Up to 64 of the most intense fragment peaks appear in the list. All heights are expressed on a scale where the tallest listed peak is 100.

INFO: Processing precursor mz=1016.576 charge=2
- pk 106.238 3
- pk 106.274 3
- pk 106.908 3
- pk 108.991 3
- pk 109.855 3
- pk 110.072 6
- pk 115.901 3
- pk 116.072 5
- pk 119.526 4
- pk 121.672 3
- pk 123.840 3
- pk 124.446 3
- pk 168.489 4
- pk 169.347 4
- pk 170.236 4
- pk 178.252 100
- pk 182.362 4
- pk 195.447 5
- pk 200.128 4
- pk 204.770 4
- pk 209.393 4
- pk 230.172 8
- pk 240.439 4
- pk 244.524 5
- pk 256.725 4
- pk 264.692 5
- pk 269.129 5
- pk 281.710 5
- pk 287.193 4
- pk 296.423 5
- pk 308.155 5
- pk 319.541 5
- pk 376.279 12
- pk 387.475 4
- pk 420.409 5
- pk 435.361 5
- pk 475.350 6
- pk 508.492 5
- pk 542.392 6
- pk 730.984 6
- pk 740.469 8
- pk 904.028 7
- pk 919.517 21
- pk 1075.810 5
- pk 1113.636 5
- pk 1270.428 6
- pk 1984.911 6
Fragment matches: y1 376.28, y2 475.35, y4 740.47, y7 1113.64, b1 287.19, b7 919.52, imm H 110.07, intact tag 230.17
Proposed peptides:
#1 [+229.1629]-GLGIFSDPFEHQVK[+229.1629] (prob. 0.90)
Modifications: a TMT 6/10/11-plex tag on the N-terminus and a TMT 6/10/11-plex tag on K14
Explained intensity: 21%
Bond coverage: 5 of 13
Protein: DEAD/DEAH box helicase domain protein (Dhaf_0631, B8FV51)
Protein's organism: Desulfitobacterium hafniense
Measured neutral mass: 2031.137 Da
Stretches of unproven order: L2-D7, P8-E10, H11-Q12

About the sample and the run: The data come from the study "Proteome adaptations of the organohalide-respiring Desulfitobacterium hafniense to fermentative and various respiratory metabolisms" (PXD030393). The sample was taken from Desulfitobacterium hafniense DCB-2. Sample details: strain: DCB-2; material: cells; extract: OFF-Gel peptide fraction; fraction: 05. Enzyme used for proteolysis: trypsin. The peptide ions were fragmented by HCD; the mass spectrometer was Orbitrap Fusion Lumos.